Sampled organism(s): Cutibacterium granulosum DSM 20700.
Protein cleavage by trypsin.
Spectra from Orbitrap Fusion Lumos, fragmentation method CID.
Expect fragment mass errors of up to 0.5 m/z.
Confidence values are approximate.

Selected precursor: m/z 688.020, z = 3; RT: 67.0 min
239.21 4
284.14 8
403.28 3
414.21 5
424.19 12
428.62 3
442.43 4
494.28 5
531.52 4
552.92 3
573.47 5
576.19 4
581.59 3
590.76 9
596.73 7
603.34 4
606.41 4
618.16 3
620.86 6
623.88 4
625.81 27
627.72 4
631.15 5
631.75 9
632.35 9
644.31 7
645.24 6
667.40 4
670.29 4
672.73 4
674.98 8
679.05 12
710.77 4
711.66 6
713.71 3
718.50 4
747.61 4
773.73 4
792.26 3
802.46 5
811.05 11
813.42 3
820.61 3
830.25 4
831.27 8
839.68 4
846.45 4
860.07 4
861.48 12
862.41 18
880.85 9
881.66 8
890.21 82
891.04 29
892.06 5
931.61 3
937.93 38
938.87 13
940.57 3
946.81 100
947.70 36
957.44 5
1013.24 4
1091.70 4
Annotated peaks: y14++ = 811.05 | y15++ +T = 861.48 | y16++ +G = 890.21 | y17++ +L = 946.81 | y17+++ = 631.75 | b3 +GIL = 284.14 | b5 +GT = 442.43 | y16-H2O++ = 880.85 | b5-H2O = 424.19 | y17-H2O++ or y17-NH3++ = 937.93
Proposed peptide: GILGTSIMWFETGPDGRPK
Confidence in the match: 90%
Alternative assignments: none
Mods: none | Elemental formula: C93H144N24O27S | Bonds covered: 4 of 18 | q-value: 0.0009 | Neutral mass: 2061.038 Da